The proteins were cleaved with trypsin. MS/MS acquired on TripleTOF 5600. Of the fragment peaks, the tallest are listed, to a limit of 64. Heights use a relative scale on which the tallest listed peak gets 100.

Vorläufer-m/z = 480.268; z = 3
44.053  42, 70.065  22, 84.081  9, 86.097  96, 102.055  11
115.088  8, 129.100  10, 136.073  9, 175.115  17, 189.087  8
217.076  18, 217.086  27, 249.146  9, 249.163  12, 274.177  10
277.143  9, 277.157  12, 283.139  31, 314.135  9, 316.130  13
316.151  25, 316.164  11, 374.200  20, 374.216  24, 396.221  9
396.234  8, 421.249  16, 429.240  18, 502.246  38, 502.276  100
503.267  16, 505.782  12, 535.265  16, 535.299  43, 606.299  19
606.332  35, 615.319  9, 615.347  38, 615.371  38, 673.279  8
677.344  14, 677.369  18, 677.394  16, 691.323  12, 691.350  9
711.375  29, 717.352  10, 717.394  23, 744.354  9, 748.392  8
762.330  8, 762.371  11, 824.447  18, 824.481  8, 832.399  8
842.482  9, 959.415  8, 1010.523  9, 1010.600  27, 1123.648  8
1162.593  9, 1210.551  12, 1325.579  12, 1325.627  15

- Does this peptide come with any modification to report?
  Negative.

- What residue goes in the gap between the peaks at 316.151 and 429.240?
  They sit 113.089 apart, and that matches leucine or isoleucine (L/I) (residue mass 113.084).

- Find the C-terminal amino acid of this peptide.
  Arginine, R.

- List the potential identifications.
  SEVLPANLLQAQR
Conf.: 0.99
Also possible: none

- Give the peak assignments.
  {"70.065": "immonium P", "86.097": "immonium L/I", "102.055": "immonium E", "175.115": "y1", "189.087": "a2", "217.086": "b2", "283.139": "internal-PAN", "316.151": "b3", "374.216": "y3", "396.221": "internal-LPAN", "429.240": "b4", "502.276": "y4", "505.782": "y9²⁺", "615.347": "y5", "711.375": "b7", "824.447": "b8", "842.482": "y7", "1010.600": "y9", "1123.648": "y10"}
Probable co-eluting peptide: LYTPSEAAANFVR (3+, m/z 480.26): b2 277.157, y3 421.249, y4 535.299, y5 606.332, y6 677.369, b6 691.323, b7 762.371, y11 1162.593